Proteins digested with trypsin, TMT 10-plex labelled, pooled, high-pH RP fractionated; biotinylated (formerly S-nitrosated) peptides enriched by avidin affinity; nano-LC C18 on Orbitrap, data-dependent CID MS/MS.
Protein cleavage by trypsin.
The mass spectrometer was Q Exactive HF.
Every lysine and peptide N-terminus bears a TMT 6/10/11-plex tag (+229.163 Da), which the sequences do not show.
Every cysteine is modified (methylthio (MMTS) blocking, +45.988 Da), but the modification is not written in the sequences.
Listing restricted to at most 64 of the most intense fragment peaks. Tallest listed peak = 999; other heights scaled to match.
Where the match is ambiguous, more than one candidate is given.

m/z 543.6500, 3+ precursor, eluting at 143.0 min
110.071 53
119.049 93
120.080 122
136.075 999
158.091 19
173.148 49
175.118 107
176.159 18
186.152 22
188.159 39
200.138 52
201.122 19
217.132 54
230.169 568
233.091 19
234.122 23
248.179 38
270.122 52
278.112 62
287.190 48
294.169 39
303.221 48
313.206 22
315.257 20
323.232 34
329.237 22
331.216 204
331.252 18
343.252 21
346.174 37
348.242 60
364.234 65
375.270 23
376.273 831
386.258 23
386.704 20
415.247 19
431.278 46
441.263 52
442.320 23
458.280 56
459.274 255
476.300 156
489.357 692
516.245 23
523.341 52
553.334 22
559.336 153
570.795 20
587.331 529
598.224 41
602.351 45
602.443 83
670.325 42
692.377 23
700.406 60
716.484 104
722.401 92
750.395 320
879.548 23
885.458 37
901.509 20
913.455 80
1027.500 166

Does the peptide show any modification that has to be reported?
No modifications to list.

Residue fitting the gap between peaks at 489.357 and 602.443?
The spacing of 113.086 matches leucine or isoleucine (L/I), whose residue mass is 113.084.

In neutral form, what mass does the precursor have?
In daltons, 1627.928, from (m/z − 1.00728) × 3.

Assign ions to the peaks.
376.273 (y(1)) | 489.357 (y(2)) | 602.443 (y(3)) | 716.484 (y(4)) | 879.548 (y(5)) | 331.216 (b(1)) | 459.274 (b(2)) | 587.331 (b(3)) | 750.395 (b(4)) | 913.455 (b(5)) | 1027.500 (b(6)) | 441.263 (b(2)-H2O) | 303.221 (a(1)) | 431.278 (a(2)) | 559.336 (a(3)) | 722.401 (a(4)) | 885.458 (a(5)) | 278.112 (internal YN) | 136.075 (immonium Y) | 230.169 (intact tag)

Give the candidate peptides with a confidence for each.
1. TQQYYNILK (confidence 0.99)

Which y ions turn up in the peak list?
y1, y2, y3, y4 and y5.

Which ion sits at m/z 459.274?
Ion: b(2). m/z: 459.274. Corresponds to the first 2 residues (TQ), charge 1+.